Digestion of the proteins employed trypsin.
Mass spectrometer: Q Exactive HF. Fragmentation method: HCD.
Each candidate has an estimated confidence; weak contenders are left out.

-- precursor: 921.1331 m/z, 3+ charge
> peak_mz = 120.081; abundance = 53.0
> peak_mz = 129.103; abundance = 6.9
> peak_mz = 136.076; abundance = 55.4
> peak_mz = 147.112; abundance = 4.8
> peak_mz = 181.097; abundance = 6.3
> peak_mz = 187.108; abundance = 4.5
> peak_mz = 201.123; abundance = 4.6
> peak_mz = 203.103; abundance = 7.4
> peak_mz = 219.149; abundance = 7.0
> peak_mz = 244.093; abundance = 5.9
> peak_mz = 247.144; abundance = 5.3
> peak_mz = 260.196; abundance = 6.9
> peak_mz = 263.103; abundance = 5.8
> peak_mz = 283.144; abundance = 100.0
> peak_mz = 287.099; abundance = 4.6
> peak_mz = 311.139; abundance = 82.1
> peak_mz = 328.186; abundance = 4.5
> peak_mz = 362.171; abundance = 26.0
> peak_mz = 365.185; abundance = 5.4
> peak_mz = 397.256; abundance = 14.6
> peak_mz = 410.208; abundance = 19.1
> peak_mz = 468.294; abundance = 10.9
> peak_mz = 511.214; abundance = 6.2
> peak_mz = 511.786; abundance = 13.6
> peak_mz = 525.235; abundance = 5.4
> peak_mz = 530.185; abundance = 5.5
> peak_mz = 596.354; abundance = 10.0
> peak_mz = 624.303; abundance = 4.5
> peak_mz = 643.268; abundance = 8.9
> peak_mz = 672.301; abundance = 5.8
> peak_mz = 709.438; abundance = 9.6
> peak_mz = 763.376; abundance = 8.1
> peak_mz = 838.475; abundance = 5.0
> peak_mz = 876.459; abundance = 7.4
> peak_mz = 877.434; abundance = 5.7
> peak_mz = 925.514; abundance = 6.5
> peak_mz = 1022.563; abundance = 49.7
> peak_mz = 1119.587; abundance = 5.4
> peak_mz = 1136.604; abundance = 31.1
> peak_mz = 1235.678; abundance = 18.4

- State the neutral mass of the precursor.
  The expression (m/z − 1.00728) × 3 evaluates to 2760.377 Da.

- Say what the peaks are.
  147.11 -> y1, 260.20 -> y2, 397.26 -> y3, 468.29 -> y4, 596.35 -> y5, 709.44 -> y6, 838.48 -> y7, 925.51 -> y8, 1022.56 -> y9, 511.79 -> y9 2+, 1136.60 -> y10, 1235.68 -> y11, 311.14 -> b2, 410.21 -> b3, 672.30 -> b5, 129.10 -> y1-H2O, 1119.59 -> y10-NH3, 283.14 -> a2, 219.15 -> int. VF-CO, 244.09 -> int. DQ, 247.14 -> int. VF, 263.10 -> int. FD, 287.10 -> int. DGN, 328.19 -> int. DVL, 362.17 -> int. VFD, 525.24 -> int. YVFD, 120.08 -> imm. F, 136.08 -> imm. Y

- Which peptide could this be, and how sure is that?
  FYVFDVLDQDGNIVNPSEIQAHLK, 0.99